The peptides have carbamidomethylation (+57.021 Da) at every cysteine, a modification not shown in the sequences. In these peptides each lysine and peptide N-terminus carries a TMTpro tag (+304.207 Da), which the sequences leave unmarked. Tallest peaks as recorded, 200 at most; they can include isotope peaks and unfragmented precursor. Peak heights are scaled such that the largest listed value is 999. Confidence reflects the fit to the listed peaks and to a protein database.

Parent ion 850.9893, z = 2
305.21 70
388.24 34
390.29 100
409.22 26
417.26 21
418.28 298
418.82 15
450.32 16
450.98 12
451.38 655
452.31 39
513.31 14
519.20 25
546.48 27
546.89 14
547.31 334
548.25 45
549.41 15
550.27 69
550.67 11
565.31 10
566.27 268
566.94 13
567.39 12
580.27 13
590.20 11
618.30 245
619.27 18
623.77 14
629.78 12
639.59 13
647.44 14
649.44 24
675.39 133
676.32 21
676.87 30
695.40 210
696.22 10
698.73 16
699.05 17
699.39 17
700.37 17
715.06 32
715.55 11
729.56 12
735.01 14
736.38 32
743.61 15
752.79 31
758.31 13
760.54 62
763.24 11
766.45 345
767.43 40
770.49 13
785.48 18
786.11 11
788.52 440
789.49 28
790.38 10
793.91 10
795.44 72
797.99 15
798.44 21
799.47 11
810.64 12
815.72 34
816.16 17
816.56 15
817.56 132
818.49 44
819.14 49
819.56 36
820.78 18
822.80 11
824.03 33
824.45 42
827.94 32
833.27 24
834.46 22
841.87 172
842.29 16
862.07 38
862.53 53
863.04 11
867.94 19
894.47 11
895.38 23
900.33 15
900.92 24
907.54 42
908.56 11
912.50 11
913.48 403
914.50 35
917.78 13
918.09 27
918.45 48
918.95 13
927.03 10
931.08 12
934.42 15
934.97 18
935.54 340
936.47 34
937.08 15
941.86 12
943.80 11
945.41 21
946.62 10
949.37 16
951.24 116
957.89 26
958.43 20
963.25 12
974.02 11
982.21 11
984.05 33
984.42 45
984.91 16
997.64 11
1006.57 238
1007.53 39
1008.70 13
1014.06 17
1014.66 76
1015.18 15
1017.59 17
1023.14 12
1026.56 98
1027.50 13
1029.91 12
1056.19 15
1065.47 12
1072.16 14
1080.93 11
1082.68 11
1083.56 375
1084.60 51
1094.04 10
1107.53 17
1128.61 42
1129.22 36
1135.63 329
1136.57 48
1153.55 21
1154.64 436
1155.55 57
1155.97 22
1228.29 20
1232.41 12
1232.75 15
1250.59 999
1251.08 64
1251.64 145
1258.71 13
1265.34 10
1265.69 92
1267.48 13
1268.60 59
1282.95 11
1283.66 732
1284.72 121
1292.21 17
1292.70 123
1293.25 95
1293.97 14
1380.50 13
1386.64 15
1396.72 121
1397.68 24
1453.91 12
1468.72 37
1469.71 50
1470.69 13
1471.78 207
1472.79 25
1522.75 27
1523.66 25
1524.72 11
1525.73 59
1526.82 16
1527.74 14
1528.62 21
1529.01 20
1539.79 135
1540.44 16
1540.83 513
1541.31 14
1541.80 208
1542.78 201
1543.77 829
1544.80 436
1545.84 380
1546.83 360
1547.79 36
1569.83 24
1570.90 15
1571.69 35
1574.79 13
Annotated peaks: 451.38 [y1 +K], 566.27 [y2 +D], 695.40 [y3 +E], 766.45 [y4 +A], 913.48 [y5 +F], 1026.56 [y6 +L], 1083.56 [y7 +G], 1154.64 [y8 +A], 1283.66 [y9 +E], 418.28 [b1 +I], 547.31 [b2 +E], 618.30 [b3 +A], 675.39 [b4 +G], 788.52 [b5 +L], 935.54 [b6 +F], 1006.57 [b7 +A], 1135.63 [b8 +E], 1250.59 [b9 +D], 895.38 [y5-18], 1265.69 [y9-18], 390.29 [a1], 907.54 [a6], 841.87 [precursor-18^2], 452.31 [y1 M+1], 619.27 [b3 M+1], 676.32 [b4 M+1], 696.22 [y3 M+1], 767.43 [y4 M+1], 789.49 [b5 M+1], 914.50 [y5 M+1], 936.47 [b6 M+1], 1007.53 [b7 M+1], 1027.50 [y6 M+1], 1084.60 [y7 M+1], 1155.55 [y8 M+1], 1284.72 [y9 M+1]
Rank 1: IEAGLFAEDK 0.99
Calculated mass: 1699.9642 Da | Precursor error: -0.1 ppm | Bonds covered: 9 of 9 | From protein: RNA polymerase sigma factor SigA (sigA, A0A291QGY4) | Position in protein: 241-250 | Organism: Streptomyces formicae | Stretches of unproven order: none

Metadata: Source organism: Streptomyces formicae. The sample: material: whole-cell biomass; medium: SFM agar; time: 5 days growth. Protease for the digest: trypsin. For these measurements the instrument was Orbitrap Eclipse and fragmentation was done by CID. The fragment scans are low resolution (about ±0.5 m/z).